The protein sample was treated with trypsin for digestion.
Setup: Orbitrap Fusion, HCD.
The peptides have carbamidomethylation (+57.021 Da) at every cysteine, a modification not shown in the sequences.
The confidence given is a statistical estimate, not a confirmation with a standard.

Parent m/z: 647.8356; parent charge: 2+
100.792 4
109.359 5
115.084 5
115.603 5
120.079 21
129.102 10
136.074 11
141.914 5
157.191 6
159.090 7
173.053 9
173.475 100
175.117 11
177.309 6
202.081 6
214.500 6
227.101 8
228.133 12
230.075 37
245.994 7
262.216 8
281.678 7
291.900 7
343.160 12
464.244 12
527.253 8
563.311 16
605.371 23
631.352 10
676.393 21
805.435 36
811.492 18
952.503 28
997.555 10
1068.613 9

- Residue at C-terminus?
  That is arginine (R).

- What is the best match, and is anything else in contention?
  {"DNLFELVTTSR": 0.99}

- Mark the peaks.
  immonium F (120.079), y1 (175.117), a2 (202.081), b2 (230.075), b3 (343.160), y4 (464.244), y5 (563.311), y6 (676.393), y7 (805.435), y8 (952.503)

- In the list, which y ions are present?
  y1, y4, y5, y6, y7 and y8.